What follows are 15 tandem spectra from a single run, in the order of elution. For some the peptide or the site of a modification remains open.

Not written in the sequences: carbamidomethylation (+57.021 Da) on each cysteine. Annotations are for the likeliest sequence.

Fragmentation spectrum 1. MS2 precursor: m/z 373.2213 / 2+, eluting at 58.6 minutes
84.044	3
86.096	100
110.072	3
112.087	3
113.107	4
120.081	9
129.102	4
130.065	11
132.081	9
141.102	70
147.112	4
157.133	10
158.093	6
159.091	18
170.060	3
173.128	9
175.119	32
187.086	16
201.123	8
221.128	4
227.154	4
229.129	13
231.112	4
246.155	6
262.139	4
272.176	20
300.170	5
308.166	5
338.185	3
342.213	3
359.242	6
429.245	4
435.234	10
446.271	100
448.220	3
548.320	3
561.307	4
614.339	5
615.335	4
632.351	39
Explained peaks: nothing assigned
Interpretation: none found
Measured neutral mass: 744.428 Da

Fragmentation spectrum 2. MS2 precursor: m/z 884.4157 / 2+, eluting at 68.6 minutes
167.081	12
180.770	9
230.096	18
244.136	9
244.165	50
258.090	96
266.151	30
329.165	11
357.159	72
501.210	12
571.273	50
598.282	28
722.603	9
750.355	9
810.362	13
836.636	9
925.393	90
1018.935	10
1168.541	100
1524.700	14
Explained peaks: 244.165 (y2); 571.273 (y5); 1168.541 (y12); 1524.700 (y15); 501.210 (b5); 357.159 (int VPC)
Interpretation: SGVPCVPGSDGALPDDPK (very likely)
Measured neutral mass: 1766.817 Da

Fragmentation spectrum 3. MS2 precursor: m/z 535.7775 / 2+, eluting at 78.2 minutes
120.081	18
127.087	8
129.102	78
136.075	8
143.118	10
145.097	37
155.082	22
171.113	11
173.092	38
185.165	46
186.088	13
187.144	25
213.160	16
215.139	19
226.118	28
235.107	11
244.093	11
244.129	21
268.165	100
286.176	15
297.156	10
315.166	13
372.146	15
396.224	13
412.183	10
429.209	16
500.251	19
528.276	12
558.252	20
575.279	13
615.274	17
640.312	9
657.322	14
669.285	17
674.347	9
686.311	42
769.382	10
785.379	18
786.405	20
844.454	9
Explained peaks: nothing assigned
Interpretation: unidentified
Measured neutral mass: 1069.540 Da

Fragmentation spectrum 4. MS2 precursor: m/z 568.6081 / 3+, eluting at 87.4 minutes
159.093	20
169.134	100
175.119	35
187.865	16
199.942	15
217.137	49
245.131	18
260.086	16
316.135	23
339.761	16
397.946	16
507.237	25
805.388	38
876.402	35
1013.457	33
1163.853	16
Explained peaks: 175.119 (y1); 876.402 (y8); 1013.457 (y9); 507.237 (y9^2+); 245.131 (b2); 217.137 (a2); 260.086 (int DSG)
Interpretation: LMTTMLHALEDSGER (very likely)
Measured neutral mass: 1702.802 Da

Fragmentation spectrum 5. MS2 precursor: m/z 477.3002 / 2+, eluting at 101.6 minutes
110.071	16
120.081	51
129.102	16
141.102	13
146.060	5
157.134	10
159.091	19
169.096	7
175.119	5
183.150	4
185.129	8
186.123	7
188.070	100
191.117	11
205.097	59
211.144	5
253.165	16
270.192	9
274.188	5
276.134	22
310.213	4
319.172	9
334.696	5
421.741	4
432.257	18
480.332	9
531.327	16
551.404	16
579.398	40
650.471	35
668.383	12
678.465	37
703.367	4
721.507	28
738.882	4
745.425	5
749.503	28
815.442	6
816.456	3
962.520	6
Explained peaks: nothing assigned
Interpretation: no confident match
Measured neutral mass: 952.586 Da

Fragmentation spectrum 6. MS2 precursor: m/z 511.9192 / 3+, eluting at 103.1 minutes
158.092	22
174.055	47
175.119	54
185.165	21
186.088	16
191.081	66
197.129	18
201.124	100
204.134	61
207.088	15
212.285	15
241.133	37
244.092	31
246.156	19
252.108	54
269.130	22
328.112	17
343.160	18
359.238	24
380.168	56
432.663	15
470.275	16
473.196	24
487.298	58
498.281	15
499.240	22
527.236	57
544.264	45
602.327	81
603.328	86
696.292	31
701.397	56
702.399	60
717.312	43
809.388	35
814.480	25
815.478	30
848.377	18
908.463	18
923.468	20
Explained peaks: nothing assigned
Interpretation: not identified
Measured neutral mass: 1532.736 Da

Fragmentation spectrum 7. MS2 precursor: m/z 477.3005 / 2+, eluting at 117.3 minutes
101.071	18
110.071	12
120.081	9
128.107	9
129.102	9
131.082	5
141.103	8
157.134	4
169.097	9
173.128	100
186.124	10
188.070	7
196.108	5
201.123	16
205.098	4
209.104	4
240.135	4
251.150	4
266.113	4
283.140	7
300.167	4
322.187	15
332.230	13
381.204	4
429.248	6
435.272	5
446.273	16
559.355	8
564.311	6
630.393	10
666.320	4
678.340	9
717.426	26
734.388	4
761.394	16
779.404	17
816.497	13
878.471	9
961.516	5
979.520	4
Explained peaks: nothing assigned
Interpretation: none found
Measured neutral mass: 952.586 Da

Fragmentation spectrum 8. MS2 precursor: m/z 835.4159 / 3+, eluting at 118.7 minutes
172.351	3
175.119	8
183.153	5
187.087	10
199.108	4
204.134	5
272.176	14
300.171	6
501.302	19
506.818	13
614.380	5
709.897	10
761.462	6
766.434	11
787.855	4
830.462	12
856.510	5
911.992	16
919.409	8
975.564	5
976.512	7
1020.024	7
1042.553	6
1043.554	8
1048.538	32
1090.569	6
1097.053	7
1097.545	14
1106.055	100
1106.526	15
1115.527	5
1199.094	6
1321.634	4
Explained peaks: nothing assigned
Interpretation: no reliable match
Measured neutral mass: 2503.226 Da

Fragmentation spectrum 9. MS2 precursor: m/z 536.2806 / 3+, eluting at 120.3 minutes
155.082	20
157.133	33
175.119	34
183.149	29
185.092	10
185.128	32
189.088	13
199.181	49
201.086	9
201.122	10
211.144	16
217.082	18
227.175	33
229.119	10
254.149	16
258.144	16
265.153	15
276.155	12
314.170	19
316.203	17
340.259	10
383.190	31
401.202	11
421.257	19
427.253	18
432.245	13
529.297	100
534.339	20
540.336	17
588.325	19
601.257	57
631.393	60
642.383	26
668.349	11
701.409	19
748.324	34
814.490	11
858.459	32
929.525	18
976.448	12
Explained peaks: 175.119 (y1); 421.257 (y3); 534.339 (y4); 631.393 (y5); 316.203 (y5^2+); 601.257 (b5); 748.324 (b6); 976.448 (b8)
Interpretation: RVDDDFLDPLVFR (very likely)
Measured neutral mass: 1605.820 Da

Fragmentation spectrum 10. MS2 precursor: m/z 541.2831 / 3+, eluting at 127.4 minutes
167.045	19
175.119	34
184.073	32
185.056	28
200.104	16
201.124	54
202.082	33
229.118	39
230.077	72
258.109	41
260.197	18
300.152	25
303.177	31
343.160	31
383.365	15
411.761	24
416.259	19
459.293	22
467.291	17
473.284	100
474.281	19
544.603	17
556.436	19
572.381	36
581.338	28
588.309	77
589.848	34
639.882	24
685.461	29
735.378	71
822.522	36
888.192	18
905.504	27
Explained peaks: 175.119 (y1); 303.177 (y3); 416.259 (y4); 473.284 (y5); 588.309 (y6); 735.378 (y7); 300.152 (b3); 258.109 (int GEA)
Interpretation: LGEAFAQGLFDGLGAR (very likely)
Measured neutral mass: 1620.827 Da
Probably mixed in: NDLVEVQHLLAQLK, charge 3, m/z 540.64; its peaks: 230.077 (b2); 260.197 (y2); 343.160 (b3); 459.293 (y4); 685.461 (y6); 822.522 (y7)

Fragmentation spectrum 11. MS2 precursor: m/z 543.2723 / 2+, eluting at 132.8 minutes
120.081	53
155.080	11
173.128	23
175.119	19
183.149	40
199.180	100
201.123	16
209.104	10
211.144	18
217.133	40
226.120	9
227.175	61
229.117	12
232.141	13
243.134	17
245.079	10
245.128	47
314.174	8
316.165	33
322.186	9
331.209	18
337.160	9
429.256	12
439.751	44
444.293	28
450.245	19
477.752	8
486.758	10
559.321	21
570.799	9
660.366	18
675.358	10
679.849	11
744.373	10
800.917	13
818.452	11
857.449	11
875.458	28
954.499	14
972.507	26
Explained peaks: nothing assigned
Interpretation: unknown
Measured neutral mass: 1084.530 Da

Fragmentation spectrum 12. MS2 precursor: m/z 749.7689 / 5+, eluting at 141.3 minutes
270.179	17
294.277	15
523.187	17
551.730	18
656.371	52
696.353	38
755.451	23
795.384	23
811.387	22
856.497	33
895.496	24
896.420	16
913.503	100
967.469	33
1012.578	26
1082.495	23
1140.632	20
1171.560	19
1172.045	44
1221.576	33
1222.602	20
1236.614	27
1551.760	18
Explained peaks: 696.353 (y6); 811.387 (y7); 967.469 (y9); 1082.495 (y10); 1171.560 (y20^2+); 795.384 (b7)
Interpretation: IADFPHNLPEAVVAIEDDRFYLHDGVDYVGAMR (toss-up)
Measured neutral mass: 3743.808 Da

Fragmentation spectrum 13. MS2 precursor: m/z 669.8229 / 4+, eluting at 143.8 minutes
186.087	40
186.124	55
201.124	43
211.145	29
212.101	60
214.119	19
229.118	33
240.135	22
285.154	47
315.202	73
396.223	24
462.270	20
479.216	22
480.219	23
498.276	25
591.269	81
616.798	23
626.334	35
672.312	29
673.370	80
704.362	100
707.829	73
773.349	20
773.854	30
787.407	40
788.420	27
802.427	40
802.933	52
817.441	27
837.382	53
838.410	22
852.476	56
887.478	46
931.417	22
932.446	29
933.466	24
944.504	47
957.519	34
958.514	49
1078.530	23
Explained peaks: 591.269 (y5); 704.362 (y6); 817.441 (y7); 931.417 (b8); 672.312 (b11^2+); 707.829 (b12^2+); 773.349 (b13^2+); 837.382 (b14^2+); 773.854 (b13^2+ isotope)
Interpretation: MREQTVADFHQAMQWLLSEAER (very likely)
Measured neutral mass: 2675.262 Da

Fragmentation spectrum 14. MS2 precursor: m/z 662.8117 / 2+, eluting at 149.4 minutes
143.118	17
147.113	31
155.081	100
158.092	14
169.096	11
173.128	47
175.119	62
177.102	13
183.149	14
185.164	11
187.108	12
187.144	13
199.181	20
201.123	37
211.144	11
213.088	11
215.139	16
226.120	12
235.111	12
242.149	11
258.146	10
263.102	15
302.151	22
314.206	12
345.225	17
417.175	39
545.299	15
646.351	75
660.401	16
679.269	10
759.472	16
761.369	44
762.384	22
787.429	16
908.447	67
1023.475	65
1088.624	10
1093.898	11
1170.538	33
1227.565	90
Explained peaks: nothing assigned
Interpretation: no confident match
Measured neutral mass: 1323.609 Da

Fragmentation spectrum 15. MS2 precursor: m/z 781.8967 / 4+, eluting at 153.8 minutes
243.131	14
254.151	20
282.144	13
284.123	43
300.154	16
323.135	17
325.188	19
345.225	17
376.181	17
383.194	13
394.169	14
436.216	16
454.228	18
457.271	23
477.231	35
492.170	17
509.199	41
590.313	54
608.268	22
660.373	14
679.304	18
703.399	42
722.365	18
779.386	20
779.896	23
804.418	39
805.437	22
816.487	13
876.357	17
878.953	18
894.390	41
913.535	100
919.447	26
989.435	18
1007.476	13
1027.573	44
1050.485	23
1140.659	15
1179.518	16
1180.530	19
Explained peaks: nothing assigned
Interpretation: no peptide assigned
Measured neutral mass: 3123.558 Da

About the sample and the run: The sample comes from Cupriavidus metallidurans CH34. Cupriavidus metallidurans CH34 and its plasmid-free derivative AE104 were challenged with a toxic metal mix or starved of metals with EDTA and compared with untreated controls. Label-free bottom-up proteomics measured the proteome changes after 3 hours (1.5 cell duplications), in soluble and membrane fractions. The proteins were cleaved with trypsin. Spectra were recorded on Orbitrap Exploris 480 using HCD fragmentation.